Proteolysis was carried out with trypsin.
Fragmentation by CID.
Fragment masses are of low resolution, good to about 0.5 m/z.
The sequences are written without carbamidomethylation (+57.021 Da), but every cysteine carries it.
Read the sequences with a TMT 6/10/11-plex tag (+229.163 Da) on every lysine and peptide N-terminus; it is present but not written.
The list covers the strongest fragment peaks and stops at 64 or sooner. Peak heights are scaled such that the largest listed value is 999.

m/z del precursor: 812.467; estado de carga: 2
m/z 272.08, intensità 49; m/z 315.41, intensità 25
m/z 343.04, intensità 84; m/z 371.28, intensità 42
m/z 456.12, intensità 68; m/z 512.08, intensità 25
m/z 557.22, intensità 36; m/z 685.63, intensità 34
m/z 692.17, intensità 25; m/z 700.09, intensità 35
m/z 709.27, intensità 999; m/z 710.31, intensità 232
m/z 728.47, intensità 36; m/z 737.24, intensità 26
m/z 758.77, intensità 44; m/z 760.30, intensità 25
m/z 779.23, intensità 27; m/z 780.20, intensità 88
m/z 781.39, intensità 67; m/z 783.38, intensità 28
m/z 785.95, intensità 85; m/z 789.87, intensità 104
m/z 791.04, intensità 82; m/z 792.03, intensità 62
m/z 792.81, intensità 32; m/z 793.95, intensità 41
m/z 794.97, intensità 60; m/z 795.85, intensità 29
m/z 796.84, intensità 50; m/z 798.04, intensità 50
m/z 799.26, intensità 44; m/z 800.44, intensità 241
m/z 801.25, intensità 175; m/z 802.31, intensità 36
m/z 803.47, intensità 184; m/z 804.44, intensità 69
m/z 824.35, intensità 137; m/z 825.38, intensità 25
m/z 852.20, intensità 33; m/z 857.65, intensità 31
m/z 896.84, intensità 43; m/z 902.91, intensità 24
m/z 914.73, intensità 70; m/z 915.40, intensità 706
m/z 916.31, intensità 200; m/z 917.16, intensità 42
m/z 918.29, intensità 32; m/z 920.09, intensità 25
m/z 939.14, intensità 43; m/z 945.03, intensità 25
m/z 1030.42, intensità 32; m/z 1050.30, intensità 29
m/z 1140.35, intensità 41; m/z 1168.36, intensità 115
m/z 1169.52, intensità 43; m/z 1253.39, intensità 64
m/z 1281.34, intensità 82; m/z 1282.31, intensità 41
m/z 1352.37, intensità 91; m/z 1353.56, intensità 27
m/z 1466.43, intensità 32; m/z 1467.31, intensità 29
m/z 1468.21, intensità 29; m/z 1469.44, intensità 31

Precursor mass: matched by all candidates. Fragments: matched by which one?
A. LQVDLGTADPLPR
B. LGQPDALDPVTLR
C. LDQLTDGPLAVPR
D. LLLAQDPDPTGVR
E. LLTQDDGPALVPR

The answer is E, LLTQDDGPALVPR. b and y ions with a match: 7 for A, 3 for B, 10 for C, 5 for D and 16 for E.

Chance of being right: 0.99
Interpreted peaks: [(272.08, "y2"), (343.04, "b1"), (456.12, "b2"), (557.22, "b3"), (692.17, "y7-NH3"), (709.27, "y7"), (710.31, "y7 M+1"), (783.38, "b5-NH3"), (800.44, "b5"), (803.47, "precursor-H2O++"), (824.35, "y8"), (825.38, "y8 M+1"), (915.40, "b6"), (916.31, "b6 M+1"), (1050.30, "y10-NH3"), (1140.35, "b9"), (1168.36, "y11"), (1169.52, "y11 M+1"), (1253.39, "b10"), (1281.34, "y12"), (1282.31, "y12 M+1"), (1352.37, "b11"), (1353.56, "b11 M+1")]